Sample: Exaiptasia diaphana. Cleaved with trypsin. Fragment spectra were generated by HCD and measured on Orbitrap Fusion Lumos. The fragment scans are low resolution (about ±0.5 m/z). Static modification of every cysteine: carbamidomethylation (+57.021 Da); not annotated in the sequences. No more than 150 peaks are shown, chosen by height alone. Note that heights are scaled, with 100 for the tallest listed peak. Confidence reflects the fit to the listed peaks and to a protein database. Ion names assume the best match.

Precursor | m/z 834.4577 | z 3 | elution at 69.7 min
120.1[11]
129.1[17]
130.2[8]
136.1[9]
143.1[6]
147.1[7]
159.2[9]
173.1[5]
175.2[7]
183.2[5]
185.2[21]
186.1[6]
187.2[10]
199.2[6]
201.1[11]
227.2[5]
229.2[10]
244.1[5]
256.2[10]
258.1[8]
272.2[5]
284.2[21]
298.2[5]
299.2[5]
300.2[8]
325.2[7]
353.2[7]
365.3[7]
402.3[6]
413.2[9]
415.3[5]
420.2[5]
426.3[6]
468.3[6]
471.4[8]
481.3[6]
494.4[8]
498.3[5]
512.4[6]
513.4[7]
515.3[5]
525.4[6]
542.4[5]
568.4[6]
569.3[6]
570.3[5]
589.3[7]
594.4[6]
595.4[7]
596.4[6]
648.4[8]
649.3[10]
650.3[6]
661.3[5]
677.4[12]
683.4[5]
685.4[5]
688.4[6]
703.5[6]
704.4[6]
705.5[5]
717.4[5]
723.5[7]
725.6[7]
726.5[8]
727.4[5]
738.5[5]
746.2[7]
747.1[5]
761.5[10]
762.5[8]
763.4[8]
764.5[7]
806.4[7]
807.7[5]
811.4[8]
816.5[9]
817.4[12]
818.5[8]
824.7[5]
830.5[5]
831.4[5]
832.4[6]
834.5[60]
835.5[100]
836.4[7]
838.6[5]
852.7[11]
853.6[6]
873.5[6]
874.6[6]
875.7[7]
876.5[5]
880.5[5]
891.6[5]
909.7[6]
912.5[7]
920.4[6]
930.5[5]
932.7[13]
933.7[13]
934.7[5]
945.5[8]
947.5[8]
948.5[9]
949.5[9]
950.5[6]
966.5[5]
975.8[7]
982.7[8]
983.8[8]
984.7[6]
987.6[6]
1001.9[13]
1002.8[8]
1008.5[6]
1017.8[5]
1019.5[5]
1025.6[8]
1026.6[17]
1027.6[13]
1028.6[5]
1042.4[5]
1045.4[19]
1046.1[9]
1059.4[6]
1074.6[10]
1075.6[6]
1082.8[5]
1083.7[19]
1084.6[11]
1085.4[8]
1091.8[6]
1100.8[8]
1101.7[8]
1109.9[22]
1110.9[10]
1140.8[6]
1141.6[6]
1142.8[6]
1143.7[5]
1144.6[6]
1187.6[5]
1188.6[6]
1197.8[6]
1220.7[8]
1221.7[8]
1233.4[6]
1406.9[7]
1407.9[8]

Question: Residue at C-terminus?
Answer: K, lysine.

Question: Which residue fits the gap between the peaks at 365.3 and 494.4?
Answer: The spacing comes out at 129.1. That corresponds to glutamate (E), residue mass 129.0.

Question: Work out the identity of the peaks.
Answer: {"120.1": "imm(F)", "129.1": "y1-H2O", "147.1": "y1", "183.2": "y3^2+", "185.2": "b2", "256.2": "a3", "284.2": "b3", "365.3": "y3", "413.2": "b4", "494.4": "y4", "649.3": "y18^3+", "685.4": "b7", "688.4": "y6-H2O", "763.4": "y7", "806.4": "b16^2+", "817.4": "y15^2+", "852.7": "y16^2+", "873.5": "y8-H2O", "891.6": "y8", "1001.9": "y19^2+", "1019.5": "y9", "1045.4": "y20^2+", "1109.9": "y21^2+", "1142.8": "b22^2+", "1220.7": "y11", "1406.9": "y13"}

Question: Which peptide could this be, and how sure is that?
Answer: [Acetyl]-AAVESGQLALLSVSNKQGLVEFAK (prob. 99%)

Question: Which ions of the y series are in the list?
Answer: y1, y3, y4, y7, y8, y9, y11, y13, y15, y16, y18, y19, y20 and y21.

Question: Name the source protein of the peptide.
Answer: Bifunctional purine biosynthesis protein ATIC (A0A913XYF0), residues 2 to 25.

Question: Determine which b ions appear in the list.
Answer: b2, b3, b4, b7, b16 and b22.

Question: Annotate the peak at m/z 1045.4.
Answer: Peak m/z 1045.4 -> y20^2+: the last 20 residues (SGQLALLSVSNKQGLVEFAK), charge 2+.